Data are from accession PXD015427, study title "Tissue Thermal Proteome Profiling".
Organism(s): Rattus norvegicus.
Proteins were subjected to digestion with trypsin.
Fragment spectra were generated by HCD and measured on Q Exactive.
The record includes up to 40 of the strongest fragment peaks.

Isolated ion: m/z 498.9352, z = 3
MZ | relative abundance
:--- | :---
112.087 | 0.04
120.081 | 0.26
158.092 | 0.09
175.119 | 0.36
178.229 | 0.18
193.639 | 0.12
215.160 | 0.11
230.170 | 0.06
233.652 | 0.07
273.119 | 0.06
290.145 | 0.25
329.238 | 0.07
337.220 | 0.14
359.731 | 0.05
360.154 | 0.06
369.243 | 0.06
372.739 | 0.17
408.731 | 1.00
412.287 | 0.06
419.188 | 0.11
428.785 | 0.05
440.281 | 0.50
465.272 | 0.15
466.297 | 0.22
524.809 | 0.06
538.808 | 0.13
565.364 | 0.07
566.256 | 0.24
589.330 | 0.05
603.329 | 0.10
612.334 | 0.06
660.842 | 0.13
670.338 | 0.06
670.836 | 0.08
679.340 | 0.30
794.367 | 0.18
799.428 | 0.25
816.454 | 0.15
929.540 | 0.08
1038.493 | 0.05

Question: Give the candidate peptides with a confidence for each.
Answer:
- [TMT6plex]-QPLM[Oxidation]TIFEDR | 90%

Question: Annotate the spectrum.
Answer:
| m/z | ion |
|---|---|
| 175.119 | y1 |
| 290.145 | y2 |
| 419.188 | y3 |
| 566.256 | y4 |
| 679.340 | y5 |
| 816.454 | b5 |
| 929.540 | b6 |
| 158.092 | y1-NH3 |
| 273.119 | y2-NH3 |
| 799.428 | b5-NH3 |
| 112.087 | Imm-R-NH3 |
| 120.081 | Imm-F |
| 230.170 | whole tag |

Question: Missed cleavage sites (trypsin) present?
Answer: None present.